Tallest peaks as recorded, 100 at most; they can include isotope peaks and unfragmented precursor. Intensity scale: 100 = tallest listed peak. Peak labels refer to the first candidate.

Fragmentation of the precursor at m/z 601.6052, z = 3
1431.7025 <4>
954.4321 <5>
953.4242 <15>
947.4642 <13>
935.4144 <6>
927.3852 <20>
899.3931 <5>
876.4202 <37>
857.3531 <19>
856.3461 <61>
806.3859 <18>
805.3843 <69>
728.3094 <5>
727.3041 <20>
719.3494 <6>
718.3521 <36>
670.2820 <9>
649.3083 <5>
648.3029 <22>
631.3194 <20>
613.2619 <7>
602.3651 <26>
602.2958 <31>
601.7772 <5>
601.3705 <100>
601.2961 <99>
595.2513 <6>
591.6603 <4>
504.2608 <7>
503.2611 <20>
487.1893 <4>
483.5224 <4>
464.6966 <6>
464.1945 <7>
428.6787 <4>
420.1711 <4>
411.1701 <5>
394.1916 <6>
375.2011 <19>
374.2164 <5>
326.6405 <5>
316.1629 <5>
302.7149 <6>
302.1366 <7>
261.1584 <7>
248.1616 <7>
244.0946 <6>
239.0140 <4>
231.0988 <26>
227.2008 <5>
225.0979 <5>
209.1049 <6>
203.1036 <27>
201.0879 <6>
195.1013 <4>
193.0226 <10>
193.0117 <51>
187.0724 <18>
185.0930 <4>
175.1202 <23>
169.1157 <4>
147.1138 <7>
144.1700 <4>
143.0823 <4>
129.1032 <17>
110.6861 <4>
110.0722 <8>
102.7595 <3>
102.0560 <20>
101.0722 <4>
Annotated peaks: Q immonium 101.07; E immonium 102.06; H immonium 110.07; int(AA) 143.08; y(1) 175.12; int(GQ[Deamidated]) 187.07; int(AE) 201.09; int(ET-CO) 203.10; b(2) 209.10; int(ET) 231.10; int(GGQ[Deamidated]) 244.09; int(AET) 302.14; y(5)++ 316.16; b(7)-H2O++ 326.64; y(3) 374.22; y(7)-H2O++ 394.19; b(9)++ 428.68; b(10)++ 464.19; b(10)++ isotope 464.70; y(4) 503.26; y(4) isotope 504.26; b(6)-H2O 595.25; b(6) 613.26; y(5) 631.32; b(7) 670.28; y(6) 718.35; y(6) isotope 719.35; b(8) 727.30; b(8) isotope 728.31; y(7) 805.38; y(7) isotope 806.39; b(9) 856.35; b(9) isotope 857.35; y(8) 876.42; a(10) 899.39; b(10) 927.39; y(9) 947.46
Candidate sequences:
1. HAETSSGGQ[Deamidated]AASSQEQAR [secure, 99%]
Molecular formula: C69H111N25O32
Precursor mass error: +6.1 ppm
Cleavages seen: 12 of 17
From protein: Filaggrin (FLG, P20930)
Location: 1657-1674
Species: Homo sapiens
Observed mass: 1801.794 Da
Residues the ladder does not order: H1-A2, E3-S6, Q16-A17

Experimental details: The sample under study is from Homo sapiens. Sample conditions: material: saliva; clinical group: healthy; fraction: 1. Enzyme used for proteolysis: trypsin. Spectra were acquired by HCD fragmentation.